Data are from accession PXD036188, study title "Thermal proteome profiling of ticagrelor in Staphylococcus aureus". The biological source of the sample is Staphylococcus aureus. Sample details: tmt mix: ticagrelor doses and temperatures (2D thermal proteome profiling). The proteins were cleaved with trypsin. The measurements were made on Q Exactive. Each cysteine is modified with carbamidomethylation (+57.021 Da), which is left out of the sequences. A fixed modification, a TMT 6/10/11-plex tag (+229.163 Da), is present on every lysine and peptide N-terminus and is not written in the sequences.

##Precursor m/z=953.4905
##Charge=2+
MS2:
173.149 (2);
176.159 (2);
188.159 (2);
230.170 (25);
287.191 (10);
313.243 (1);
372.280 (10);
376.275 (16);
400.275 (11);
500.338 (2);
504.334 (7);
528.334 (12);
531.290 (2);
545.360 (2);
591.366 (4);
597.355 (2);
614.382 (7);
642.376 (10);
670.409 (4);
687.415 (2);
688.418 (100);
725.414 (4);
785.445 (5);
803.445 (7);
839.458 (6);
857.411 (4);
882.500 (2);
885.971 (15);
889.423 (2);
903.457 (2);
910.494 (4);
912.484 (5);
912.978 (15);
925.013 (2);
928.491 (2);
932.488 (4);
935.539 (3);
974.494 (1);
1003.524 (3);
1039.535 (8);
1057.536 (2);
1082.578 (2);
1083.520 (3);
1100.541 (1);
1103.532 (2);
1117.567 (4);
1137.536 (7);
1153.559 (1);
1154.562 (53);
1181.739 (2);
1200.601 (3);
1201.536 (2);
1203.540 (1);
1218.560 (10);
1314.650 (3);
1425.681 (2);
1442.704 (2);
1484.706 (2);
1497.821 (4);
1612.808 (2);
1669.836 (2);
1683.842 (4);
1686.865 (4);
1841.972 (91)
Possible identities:
1. GIQNM(+15.99)NAEDPSQK: almost certain, 99%
Molecular formula: C73[13C]8H134N20[15N]2O28S | Calculated monoisotopic mass: 1904.9668 Da | Precursor error: -0.2 ppm | Matched intensity: 63% | Order taken from the database: none
Annotated peaks: 230.17 tag ion; 287.19 b1+; 372.28 a2+; 376.28 y1+; 400.28 b2+; 500.34 a3+; 504.33 y2+; 528.33 b3+; 591.37 y3+; 614.38 a4+; 642.38 b4+; 670.41 y4-H2O+; 688.42 y4+; 725.41 b5-CH4SO+; 803.45 y5+; 839.46 b6-CH4SO+; 903.46 b6+; 910.49 b7-CH4SO+; 932.49 y6+; 974.49 b7+; 1003.52 y7+; 1039.54 b8-CH4SO+; 1100.54 y8-NH3+; 1103.53 b8+; 1117.57 y8+; 1154.56 b9-CH4SO+; 1200.60 y9-CH4SO+; 1201.54 b9-NH3+; 1218.56 b9+; 1314.65 y10-CH4SO+; 1442.70 y11-CH4SO+